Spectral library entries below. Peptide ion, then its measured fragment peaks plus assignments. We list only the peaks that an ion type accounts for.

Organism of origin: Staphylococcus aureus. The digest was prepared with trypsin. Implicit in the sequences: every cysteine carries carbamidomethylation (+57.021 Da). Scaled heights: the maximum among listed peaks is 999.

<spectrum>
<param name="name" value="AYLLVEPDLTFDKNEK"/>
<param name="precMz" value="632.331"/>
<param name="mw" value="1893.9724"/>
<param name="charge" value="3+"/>
<mzs>136.076 147.113 185.165 199.181 201.123 207.113 213.088 213.160 227.176 229.119 235.108 249.160 258.146 277.156 326.171 326.244 342.202 348.192 390.199 427.219 455.287 461.276 497.766 518.294 555.280 594.797 595.295 603.804 659.320 668.325 717.860 774.405 780.389 830.943 881.437 994.524 1109.550 1188.597 1189.574 1206.602 1335.640 1434.714</mzs>
<intensities>867 91 324 305 153 999 125 224 326 188 779 80 36 50 89 105 75 290 58 44 39 44 84 145 36 71 79 878 385 144 135 113 207 42 242 151 95 43 56 696 121 80</intensities>
<ion>"imm Y" "y1" "int(LV-CO)" "int(LL-CO)" "int(VE-CO)" "a2" "int(PD)" "int(LV)" "int(LL)" "int(VE)" "b2" "int(YL-CO)" "y2-H2O" "int(YL)" "int(VEP)" "int(LLV)" "int(LVE)" "b3" "y3" "int(PDLT)" "int(LLVE)" "b4" "y8^2+" "y4" "y9^2+" "y10-H2O^2+" "y10-NH3^2+" "y10^2+" "y11-H2O^2+" "y11^2+" "y12^2+" "y13^2+" "y6" "y14^2+" "y7" "y8" "y9" "y10-H2O" "y10-NH3" "y10" "y11" "y12"</ion>
</spectrum>
Confidence in the match: confident, 99%

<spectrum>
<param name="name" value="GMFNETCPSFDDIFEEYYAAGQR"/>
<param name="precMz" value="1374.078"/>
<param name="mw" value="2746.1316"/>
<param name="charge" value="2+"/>
<mzs>189.070 226.083 244.095 262.119 303.178 327.131 336.138 345.140 360.200 391.164 431.237 433.155 447.188 450.182 492.211 502.274 579.226 663.248 665.339 680.274 823.280 828.405 840.297 954.429 957.447 1034.448 1086.488 1233.560 1346.649 1461.670 1576.695 1723.766 1810.800 1889.856 1890.827 1907.857 2049.869 2050.855 2067.885 2168.941 2297.978</mzs>
<intensities>20 23 52 91 23 35 30 33 186 44 159 18 38 18 21 179 86 60 185 53 76 192 60 33 136 25 147 263 132 152 178 93 74 50 53 999 23 43 213 144 35</intensities>
<ion>"b2" "int(NE-H2O)" "int(NE)" "int(FN)" "y2" "int(NET-H2O)" "b3" "int(NET)" "y3" "int(FNE)" "y4" "b4-NH3" "int(PSFD)" "b4" "int(FNET)" "y5" "b5" "b6-NH3" "y6" "b6" "b7-NH3" "y7" "b7" "y16^2+" "y8" "y17^2+" "y9" "y10" "y11" "y12" "y13" "y14" "y15" "y16-H2O" "y16-NH3" "y16" "y17-H2O" "y17-NH3" "y17" "y18" "y19"</ion>
</spectrum>
Confidence in the match: confident, 99%

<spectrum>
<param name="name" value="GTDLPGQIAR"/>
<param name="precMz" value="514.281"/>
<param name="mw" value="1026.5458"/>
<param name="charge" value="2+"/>
<mzs>74.061 84.045 86.097 88.040 131.082 141.066 159.077 175.119 199.072 217.082 246.157 256.093 274.104 283.140 299.171 321.190 359.192 359.238 369.180 377.733 387.187 487.303 544.323 624.347 641.374 754.454 869.487</mzs>
<intensities>16 15 251 21 74 154 70 70 13 20 24 439 422 61 13 217 88 21 11 26 30 16 94 28 999 39 60</intensities>
<ion>"imm T" "imm Q-NH3" "imm L/I" "imm D" "a2" "b2-H2O" "b2" "y1" "int(TD-H2O)" "int(TD)" "y2" "b3-H2O" "b3" "int(PGQ)" "int(GQI)" "y6^2+" "a4" "y3" "b4-H2O" "y7^2+" "b4" "y4" "y5" "y6-NH3" "y6" "y7" "y8"</ion>
</spectrum>
Confidence in the match: confident, 99%